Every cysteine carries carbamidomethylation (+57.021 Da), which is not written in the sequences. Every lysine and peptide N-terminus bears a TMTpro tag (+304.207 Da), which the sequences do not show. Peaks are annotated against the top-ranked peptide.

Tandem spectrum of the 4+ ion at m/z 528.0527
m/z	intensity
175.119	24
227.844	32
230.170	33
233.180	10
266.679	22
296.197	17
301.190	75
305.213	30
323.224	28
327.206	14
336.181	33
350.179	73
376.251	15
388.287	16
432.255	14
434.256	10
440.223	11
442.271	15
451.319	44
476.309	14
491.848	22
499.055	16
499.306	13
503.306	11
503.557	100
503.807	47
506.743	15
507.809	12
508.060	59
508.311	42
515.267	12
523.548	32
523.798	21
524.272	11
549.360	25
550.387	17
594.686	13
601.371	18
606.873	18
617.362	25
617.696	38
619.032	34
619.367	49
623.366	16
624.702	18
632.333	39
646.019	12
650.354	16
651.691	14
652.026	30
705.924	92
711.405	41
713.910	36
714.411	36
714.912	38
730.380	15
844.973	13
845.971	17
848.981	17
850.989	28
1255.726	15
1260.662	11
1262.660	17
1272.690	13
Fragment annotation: 451.319 = y1 +K | 550.387 = y2 +V | 491.848 = y3^2 +K | 549.360 = y4^2 +D | 606.873 = y5^2 +D | 705.924 = y7^2 +PT | 376.251 = b1 +A | 266.679 = b2^2 +R | 350.179 = b3^2 +S(ph) | 506.743 = b6^2 +PTD | 601.371 = b3-H3PO4 | 301.190 = b3-H3PO4^2 | 440.223 = b5-H2O^2 | 515.267 = b7-H3PO4^2 | 503.557 = p-H3PO4^4 | 523.548 = p-H2O^4 | 523.798 = p-NH3^4 | 305.213 = cleaved tag | 503.807 = p-H3PO4^4 iso1
Best candidate: ARS(ph)PTDDKVK [very high, 99%]
Calculated mass: 2108.1813 Da
Mass error: +0.2 ppm
Cleavages seen: 8 of 9
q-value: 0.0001
Source protein: Serine/threonine-protein kinase PRP4 homolog (PRP4K, Q13523)
Protein positions: 255-264
Protein's organism: Homo sapiens
Measured neutral mass: 2108.182 Da
Stretches of unproven order: P4-T5

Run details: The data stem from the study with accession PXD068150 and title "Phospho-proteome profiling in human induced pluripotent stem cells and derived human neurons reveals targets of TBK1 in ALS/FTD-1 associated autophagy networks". organism=Homo sapiens. Cell pellets lysed in guanidine HCl, reduced, alkylated, LysC/trypsin digested, TMTpro 18-plex labelled and pooled; TiO2 phosphopeptide enrichment with flow-through kept; high-pH reversed-phase fractionation; Orbitrap LC-MS/MS with HCD MS2. Sample conditions: method: TMTpro 18-plex, Orbitrap HCD MS2. The sample was digested using trypsin. Fragmentation technique: HCD.